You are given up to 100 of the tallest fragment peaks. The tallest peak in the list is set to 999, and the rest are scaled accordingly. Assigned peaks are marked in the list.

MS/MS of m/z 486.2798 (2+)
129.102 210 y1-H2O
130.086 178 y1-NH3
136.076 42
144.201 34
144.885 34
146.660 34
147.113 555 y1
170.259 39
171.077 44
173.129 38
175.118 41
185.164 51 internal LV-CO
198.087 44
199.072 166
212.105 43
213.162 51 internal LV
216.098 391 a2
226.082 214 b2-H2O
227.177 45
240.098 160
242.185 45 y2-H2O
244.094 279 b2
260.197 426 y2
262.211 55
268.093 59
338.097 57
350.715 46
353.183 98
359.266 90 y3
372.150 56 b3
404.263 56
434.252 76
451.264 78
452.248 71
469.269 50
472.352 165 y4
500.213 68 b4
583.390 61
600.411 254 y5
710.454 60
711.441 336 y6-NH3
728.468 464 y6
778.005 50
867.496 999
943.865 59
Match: NEQQLVIK
Confidence: near certain, 99%
Modified residues: none
Precursor mass error: +0.3 ppm
Share of listed intensity explained: 59%
Observed mass: 970.545 Da
Residues whose order the peaks leave open: N1-E2

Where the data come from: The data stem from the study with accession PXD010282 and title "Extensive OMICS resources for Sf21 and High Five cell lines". The study covers Spodoptera frugiperda and Trichoplusia ni. Sample conditions: strain: High Five; material: cells; extract: tryptic peptides, high pH reversed-phase prefractionated; method: MaxQuant Andromeda peak list, HCD FTMS. Proteins were digested with trypsin. The peak lists were processed by MaxQuant, which moves fragments of known charge to their 1+ m/z.